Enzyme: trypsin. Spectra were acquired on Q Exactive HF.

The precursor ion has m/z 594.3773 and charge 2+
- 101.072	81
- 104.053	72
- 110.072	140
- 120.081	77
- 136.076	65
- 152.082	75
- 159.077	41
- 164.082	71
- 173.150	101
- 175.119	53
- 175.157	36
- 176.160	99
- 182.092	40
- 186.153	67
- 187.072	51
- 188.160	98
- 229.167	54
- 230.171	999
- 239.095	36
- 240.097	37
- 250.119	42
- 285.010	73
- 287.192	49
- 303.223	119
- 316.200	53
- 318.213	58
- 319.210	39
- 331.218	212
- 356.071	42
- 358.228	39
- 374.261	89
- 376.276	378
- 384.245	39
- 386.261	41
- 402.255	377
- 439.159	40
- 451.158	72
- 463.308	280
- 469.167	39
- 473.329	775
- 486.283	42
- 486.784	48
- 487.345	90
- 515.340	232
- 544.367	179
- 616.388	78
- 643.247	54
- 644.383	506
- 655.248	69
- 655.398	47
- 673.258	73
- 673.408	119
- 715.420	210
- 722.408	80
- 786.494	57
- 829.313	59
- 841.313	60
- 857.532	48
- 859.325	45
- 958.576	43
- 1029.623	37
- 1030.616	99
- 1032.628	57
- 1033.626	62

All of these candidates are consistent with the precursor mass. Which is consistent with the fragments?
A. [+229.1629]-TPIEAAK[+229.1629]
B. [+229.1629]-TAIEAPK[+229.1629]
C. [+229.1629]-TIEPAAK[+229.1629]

B, namely [+229.1629]-TAIEAPK[+229.1629]. Matching b and y ions: 3 for A, 11 for B and 3 for C.

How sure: confident
Fragment matches:
230.171 whole tag
303.223 a1+
331.218 b1+
374.261 a2+
376.276 y1+
384.245 b2-H2O+
402.255 b2+
473.329 y2+
487.345 a3+
515.340 b3+
544.367 y3+
616.388 a4+
644.383 b4+
655.398 y4-H2O+
673.408 y4+
715.420 b5+
786.494 y5+
857.532 y6+